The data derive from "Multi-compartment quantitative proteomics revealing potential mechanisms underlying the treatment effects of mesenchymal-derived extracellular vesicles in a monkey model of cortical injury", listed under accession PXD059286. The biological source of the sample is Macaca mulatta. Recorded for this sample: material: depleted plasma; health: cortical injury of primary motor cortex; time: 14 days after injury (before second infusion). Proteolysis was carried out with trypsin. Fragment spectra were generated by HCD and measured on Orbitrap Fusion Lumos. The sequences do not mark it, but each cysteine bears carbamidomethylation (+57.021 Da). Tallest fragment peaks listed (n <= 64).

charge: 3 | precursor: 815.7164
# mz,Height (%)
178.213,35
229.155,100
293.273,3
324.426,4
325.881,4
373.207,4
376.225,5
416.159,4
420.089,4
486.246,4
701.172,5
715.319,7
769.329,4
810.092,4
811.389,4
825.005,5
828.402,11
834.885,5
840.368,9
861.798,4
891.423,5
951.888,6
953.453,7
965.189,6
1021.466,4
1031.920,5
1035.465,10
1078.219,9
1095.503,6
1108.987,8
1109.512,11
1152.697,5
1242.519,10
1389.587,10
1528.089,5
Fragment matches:
y2	229.16
b7	828.40
b18(2+)	1035.47
b11-NH3	1242.52
b6	715.32
y3	376.23
int. WND	416.16
b4	486.25
Peptide: NGKWNDIPCSSSHLALCEFPI
Estimated probability: 90%
PTMs: only the fixed ones
Formula: C107H161N29O33S2
Calculated monoisotopic mass: 2444.1253 Da
Mass error: +0.8 ppm
Bonds covered: 5 of 20
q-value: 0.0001
Observed mass: 2444.127 Da